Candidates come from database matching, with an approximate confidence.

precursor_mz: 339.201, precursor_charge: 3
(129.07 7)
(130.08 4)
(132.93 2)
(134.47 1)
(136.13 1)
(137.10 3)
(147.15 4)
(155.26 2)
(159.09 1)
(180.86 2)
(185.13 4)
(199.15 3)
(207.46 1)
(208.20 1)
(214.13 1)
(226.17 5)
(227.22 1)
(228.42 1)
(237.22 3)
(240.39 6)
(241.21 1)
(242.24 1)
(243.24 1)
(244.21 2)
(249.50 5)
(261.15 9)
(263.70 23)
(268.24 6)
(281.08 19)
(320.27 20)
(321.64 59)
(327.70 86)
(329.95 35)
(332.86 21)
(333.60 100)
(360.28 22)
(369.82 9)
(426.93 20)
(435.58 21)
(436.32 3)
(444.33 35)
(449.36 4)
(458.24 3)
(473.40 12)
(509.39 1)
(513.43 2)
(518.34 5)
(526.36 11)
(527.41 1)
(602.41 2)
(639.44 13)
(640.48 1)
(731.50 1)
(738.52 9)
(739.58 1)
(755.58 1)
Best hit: KREELVNK
Match probability: 99%
Modifications: none | Elemental formula: C43H78N14O14 | Calculated mass: 1014.5822 Da | Backbone bonds with an ion: 6 of 7 | Source protein: Small ribosomal subunit protein uS14A (rpsN, A6QGN8) | Precursor neutral mass: 1014.581 Da | Residues whose order the peaks leave open: R2-E3
Peak annotations: y1 at 147.15, y2 at 261.15, y3 at 360.28, y3(2+) at 180.86, y4 at 473.40, y4(2+) at 237.22, y5 at 602.41, y7(2+) at 444.33, y1-18 at 129.07, y2-17 at 244.21, b2-17 at 268.24, b7(2+) or y7-18(2+) at 435.58, parent-18(3+) at 333.60

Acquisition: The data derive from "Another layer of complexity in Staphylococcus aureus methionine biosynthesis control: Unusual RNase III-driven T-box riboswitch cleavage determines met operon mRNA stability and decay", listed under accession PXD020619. This sample is of Staphylococcus aureus subsp. aureus str. Newman origin. Recorded for this sample: strain: Newman; material: cells; medium: chemically defined medium without methionine; treatment: methionine addition after methionine deprivation; dose: 10 mM methionine. Proteins were proteolysed with trypsin. MS2 resolution: low (0.5 m/z tolerance).